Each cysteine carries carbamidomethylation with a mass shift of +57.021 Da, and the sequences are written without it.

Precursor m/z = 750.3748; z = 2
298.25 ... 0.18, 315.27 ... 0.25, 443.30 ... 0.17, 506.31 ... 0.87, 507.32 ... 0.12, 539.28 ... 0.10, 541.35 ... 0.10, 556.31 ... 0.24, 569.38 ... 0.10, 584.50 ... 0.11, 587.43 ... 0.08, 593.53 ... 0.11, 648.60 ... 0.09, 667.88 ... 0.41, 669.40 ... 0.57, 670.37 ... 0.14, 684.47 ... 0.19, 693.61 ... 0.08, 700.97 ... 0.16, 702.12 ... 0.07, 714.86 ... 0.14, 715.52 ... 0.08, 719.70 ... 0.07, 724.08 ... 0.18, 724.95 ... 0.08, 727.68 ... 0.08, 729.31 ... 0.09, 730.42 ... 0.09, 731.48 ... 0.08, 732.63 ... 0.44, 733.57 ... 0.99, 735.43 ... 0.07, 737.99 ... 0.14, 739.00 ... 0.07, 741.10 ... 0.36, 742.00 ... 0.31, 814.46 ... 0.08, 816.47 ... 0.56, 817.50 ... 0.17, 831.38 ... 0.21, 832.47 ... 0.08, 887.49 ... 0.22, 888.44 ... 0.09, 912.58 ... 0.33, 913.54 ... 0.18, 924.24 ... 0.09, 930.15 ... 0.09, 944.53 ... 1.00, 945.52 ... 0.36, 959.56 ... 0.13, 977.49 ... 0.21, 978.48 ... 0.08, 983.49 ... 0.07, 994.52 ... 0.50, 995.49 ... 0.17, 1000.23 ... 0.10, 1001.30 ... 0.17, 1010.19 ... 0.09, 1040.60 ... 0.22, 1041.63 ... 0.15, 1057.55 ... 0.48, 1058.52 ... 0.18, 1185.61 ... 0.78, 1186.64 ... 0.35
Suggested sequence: WQQLGAFYPFSR, very strong, 99%
Theoretical neutral mass: 1498.7357 Da
Cleavages seen: 7 of 11
Observed mass: 1498.735 Da
Matched peaks:
y4: 506.31
y5: 669.40
y6: 816.47
y7: 887.49
y8: 944.53
y9: 1057.55
y10: 1185.61
y10++: 593.53
b2: 315.27
b3: 443.30
b4: 556.31
b6: 684.47
b7: 831.38
b8: 994.52
y9-NH3: 1040.60
b2-NH3: 298.25
b4-NH3: 539.28
b7-NH3: 814.46
b8-NH3: 977.49
parent-H2O++: 741.10
y4 iso1: 507.32
y5 iso1: 670.37
y6 iso1: 817.50
b7 iso1: 832.47
y7 iso1: 888.44
y8 iso1: 945.52
b8-NH3 iso1: 978.48
b8 iso1: 995.49
y9-NH3 iso1: 1041.63
y9 iso1: 1058.52
y10 iso1: 1186.64

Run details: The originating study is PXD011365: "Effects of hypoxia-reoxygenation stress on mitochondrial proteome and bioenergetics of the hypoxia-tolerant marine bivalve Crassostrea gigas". The analysed material came from Magallana gigas. Experimental condition: material: gill mitochondria; extract: phosphoprotein-enriched mitochondrial proteins. Digestion of the proteins employed trypsin. Fragment masses are of low resolution, good to about 0.5 m/z.